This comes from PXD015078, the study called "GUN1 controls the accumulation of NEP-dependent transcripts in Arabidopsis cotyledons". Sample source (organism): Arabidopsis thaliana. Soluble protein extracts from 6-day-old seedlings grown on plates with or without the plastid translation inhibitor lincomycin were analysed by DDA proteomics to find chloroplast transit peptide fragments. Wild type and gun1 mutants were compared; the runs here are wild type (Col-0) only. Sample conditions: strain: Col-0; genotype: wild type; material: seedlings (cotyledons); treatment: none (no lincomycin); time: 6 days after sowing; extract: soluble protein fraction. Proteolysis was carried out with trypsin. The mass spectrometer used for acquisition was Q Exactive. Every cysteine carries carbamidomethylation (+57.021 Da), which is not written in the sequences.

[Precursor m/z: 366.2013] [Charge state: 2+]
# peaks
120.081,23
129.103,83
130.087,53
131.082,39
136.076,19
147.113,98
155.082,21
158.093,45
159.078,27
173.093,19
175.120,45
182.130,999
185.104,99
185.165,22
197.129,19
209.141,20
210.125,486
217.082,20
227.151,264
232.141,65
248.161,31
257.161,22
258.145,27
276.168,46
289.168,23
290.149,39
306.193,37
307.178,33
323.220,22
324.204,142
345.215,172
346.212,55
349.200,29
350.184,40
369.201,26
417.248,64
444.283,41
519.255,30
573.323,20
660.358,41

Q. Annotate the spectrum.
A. {"y1": 147.113, "y2": 248.161, "y3": 345.215, "y4": 444.283, "y5": 573.323, "y6": 660.358, "b2": 159.078, "y1-H2O": 129.103, "y1-NH3": 130.087, "a2": 131.082}

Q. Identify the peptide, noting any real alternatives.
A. ASEVPTK
Assignment confidence: 99%

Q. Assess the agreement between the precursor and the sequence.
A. Using the theoretical m/z of 366.2003, one obtains an error of +2.6 ppm.

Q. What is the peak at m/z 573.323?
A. The ion observed at m/z 573.323 is y5. It represents the last 5 residues (EVPTK), charge 1+.

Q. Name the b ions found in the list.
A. b2.